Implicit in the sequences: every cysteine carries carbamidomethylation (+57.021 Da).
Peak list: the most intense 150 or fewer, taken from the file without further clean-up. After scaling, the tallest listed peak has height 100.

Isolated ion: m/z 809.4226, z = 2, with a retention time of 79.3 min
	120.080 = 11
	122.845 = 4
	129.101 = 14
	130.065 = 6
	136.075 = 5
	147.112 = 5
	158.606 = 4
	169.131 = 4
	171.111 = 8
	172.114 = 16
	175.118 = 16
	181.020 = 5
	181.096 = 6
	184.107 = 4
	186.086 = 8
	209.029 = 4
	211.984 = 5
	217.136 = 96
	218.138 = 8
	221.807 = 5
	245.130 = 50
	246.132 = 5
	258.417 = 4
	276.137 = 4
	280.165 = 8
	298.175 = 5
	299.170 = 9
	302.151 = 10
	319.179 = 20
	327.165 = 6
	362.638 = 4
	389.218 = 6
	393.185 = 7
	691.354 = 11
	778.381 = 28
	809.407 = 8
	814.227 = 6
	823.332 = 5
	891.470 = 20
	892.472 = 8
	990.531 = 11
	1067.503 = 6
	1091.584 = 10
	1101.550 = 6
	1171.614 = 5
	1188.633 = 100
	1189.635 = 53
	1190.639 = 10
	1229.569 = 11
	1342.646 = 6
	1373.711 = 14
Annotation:
171.111: internal-IG
175.118: y1
186.086: internal-GQ
217.136: a2
218.138: a2 iso1
245.130: b2
246.132: b2 iso1
280.165: internal-PTV-H2O
298.175: internal-PTV
299.170: internal-IGQ
302.151: b3
327.165: internal-QPT
393.185: y3
691.354: y6
778.381: y7
891.470: y8
892.472: y8 iso1
990.531: y9
1091.584: y10
1171.614: y11-NH3
1188.633: y11
1189.635: y11 iso1
1190.639: y11 iso2
1373.711: y13
Best candidate: MIGQPTVLSAINSMR
Probability: 99%
Mods: none
Calculated mass: 1616.8378 Da
Error: -4.4 ppm
Backbone bonds with an ion: 10 of 14
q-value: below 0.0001
Organism: Nitrospira moscoviensis
Observed mass: 1616.831 Da
Order not shown by the fragments: M1-I2, A10-N12, S13-M14

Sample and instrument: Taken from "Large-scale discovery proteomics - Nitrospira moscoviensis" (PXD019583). This sample is of Nitrospira moscoviensis origin. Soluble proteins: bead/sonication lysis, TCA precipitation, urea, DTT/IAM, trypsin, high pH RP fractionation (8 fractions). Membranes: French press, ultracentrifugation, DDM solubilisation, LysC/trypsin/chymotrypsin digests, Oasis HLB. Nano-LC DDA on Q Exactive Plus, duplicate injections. Sample details: run type: fraction series; strain: M-1; genome: NZ_CP011801.1; material: cells; medium: NOB mineral salts medium with nitrite; setting: membrane bioreactor, steady state; extract: soluble protein fraction, high pH reversed-phase fractionated; fraction: high pH fraction 8. Peptides were produced with trypsin as the protease.